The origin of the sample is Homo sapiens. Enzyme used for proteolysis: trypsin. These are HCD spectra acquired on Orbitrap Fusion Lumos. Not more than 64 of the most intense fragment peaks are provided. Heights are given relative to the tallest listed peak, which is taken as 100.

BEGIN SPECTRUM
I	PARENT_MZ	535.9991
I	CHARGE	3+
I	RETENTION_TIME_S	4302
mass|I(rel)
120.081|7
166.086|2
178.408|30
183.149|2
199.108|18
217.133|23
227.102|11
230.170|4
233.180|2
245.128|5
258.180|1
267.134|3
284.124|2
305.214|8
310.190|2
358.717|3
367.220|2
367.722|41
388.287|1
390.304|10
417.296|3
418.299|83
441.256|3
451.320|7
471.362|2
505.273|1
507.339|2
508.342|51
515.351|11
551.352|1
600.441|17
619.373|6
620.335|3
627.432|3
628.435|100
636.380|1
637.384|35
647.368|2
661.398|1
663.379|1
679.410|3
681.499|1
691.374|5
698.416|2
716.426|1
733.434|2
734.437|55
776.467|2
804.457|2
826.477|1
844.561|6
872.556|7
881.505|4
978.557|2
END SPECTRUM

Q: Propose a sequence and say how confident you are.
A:
- (+304.21)-LPIPFPEGK(+304.21) - 99%

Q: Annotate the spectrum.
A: 628.435: b3; 418.299: b1; 734.437: y4; 508.342: y2; 367.722: y4++; 637.384: y3; 217.133: int. PF-CO; 199.108: int. PE-CO; 600.441: a3; 515.351: b2; 227.102: int. PE; 390.304: a1; 305.214: intact tag; 872.556: b5; 120.081: imm(F); 451.320: y1; 619.373: y3-H2O; 844.561: a5; 245.128: int. PF; 881.505: y5; 358.717: y4-H2O++; 441.256: y5++; 310.190: y3-H2O++; 978.557: y6; 284.124: int. PEG; 716.426: y4-H2O